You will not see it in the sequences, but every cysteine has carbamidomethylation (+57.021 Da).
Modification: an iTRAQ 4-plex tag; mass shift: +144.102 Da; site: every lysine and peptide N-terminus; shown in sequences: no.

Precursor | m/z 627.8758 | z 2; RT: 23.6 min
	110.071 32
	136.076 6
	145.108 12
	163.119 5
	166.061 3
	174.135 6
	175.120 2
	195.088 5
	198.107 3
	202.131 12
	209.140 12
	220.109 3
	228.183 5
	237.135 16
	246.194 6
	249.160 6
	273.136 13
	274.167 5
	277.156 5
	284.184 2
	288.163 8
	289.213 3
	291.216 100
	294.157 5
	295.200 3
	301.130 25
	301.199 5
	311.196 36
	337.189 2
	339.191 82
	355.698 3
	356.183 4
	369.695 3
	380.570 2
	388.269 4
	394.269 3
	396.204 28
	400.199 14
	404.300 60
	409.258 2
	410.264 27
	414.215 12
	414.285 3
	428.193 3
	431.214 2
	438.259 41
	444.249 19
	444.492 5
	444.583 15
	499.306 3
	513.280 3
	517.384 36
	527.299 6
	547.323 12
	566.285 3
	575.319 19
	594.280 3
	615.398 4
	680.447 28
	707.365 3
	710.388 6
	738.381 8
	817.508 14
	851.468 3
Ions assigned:
ion	m/z
Imm-H	110.071
Imm-Y	136.076
cleaved tag	145.108
a1+	174.135
b1+	202.131
int(HV-CO)	209.140
int(HV)	237.135
int(YL-CO)	249.160
int(HY-CO)	273.136
int(YL)	277.156
b4++	288.163
y1+	291.216
int(HY)	301.130
a2+	311.196
b2+	339.191
b5++	369.695
int(VHY)	400.199
y2+	404.300
y5++	409.258
a3+	410.264
int(HYL)	414.215
b3+	438.259
int(VHYL)	513.280
y3+	517.384
int(HYLI)	527.299
a4+	547.323
b4+	575.319
y4+	680.447
a5+	710.388
b5+	738.381
y5+	817.508
b6+	851.468
Likeliest peptide: GHVHYLIK
How sure: 99%
Mods: only the fixed ones; Elemental formula: C54[13C]6H95N15[15N]2O12; Precursor error: -9.4 ppm; Source protein: Chromodomain-helicase-DNA-binding protein 4 (CHD4, Q14839); Taxon: Homo sapiens; Neutral mass: 1253.737 Da; Residues the ladder does not order: none

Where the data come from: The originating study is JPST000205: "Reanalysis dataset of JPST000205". Sample: Homo sapiens. iTRAQ 4-plex labelled peptides from HCT116 clones, SCX fractionation, reversed-phase LC-MS/MS on LTQ Orbitrap Velos with HCD (and CID) fragmentation. Sample conditions: strain: HCT116; material: cells; health: colorectal cancer; itraq mix: metastatic clone (116, 117) vs non-metastatic parent clone (114, 115). Peptides were generated by digestion with trypsin. Instrument for these spectra: LTQ Orbitrap Velos.